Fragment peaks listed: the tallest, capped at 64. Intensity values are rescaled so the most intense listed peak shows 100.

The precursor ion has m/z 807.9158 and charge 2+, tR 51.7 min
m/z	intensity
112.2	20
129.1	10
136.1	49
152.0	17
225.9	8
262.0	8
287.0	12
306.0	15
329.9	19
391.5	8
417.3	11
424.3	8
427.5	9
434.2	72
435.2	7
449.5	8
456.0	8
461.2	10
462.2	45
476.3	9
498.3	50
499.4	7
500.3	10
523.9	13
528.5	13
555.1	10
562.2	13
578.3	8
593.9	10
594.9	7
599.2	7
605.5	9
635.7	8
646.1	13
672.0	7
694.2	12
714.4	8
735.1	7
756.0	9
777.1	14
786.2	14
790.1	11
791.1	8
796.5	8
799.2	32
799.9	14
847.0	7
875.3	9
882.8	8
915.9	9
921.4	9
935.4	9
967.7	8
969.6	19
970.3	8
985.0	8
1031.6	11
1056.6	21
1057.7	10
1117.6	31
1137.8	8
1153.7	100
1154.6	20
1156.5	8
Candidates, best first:
1) [Gln->pyro-Glu]-QVNHPSPTGTDLPIR 0.90
Formula: C70H111N21O23
Precursor mass error: +0.5 ppm
Share of listed intensity explained: 47%
Cleavages seen: 7 of 14
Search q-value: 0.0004
Neutral mass: 1613.817 Da
Matched peaks: 498.3 y4 | 714.4 y6 | 969.6 y9 | 1056.6 y10 | 1153.7 y11 | 646.1 y12²⁺ | 112.2 b1 | 462.2 b4 | 1117.6 b11 | 476.3 y9-H2O²⁺ | 434.2 a4 | 799.2 prec-H2O²⁺ | 499.4 y4 13C | 1057.7 y10 13C | 1154.6 y11 13C

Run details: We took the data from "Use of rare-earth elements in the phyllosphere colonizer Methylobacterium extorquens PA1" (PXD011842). Sample: Methylorubrum extorquens PA1. Sample details: strain: PA1; material: bacterial cells. Digestion of the proteins employed trypsin. Run on Orbitrap Fusion, fragmented with HCD. The fragment scans are low resolution (about ±0.5 m/z).